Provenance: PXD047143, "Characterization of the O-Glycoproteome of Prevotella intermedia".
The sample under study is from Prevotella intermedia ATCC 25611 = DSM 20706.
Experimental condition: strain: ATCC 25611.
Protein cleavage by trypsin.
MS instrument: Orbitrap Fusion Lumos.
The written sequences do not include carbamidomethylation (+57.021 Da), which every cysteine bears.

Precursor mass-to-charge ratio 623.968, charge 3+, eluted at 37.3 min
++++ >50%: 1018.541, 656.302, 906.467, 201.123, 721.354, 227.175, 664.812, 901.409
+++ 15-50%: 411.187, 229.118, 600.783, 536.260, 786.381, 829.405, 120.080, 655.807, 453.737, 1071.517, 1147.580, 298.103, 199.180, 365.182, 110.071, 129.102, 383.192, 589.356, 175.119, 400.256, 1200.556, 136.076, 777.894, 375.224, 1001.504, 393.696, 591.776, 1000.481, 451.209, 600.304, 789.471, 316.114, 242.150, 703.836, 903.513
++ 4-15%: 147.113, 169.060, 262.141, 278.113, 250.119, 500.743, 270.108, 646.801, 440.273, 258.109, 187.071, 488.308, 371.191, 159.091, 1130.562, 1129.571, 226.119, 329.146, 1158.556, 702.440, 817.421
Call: EGELLQEAVDWCHKR
Est. probability: 99%
Alternative assignments: -
Mods: only the fixed ones; Formula: C80H124N24O26S; Theoretical neutral mass: 1868.8839 Da; Explained intensity: 53%; Bond coverage: 12 of 14; Neutral mass: 1868.882 Da
Annotated peaks:
110.071  imm H
159.091  imm W
169.060  b2-H2O
175.119  y1
187.071  b2
199.180  internal LL-CO
227.175  internal LL
242.150  internal LQ
258.109  internal QE
298.103  b3-H2O
316.114  b3
329.146  internal QEA
371.191  internal LQE
393.696  y5++
411.187  b4-H2O
440.273  y3
451.209  y6++
500.743  y7++
536.260  y8++
591.776  y9-H2O++
600.304  y4
600.783  y9++
655.807  y10-H2O++
656.302  y10-NH3++
664.812  y10++
721.354  y11++
777.894  y12++
786.381  y5
901.409  y6
1000.481  y7
1071.517  y8
1200.556  y9
Probably co-isolated: VEDNSLTILDK, charge 2, m/z 623.83; its peaks: y1 147.113, b2 229.118, y2 262.141, y3 375.224, y4 488.308, y5 589.356, y6 702.440, y7 789.471, y8 903.513, y9 1018.541, y10 1147.580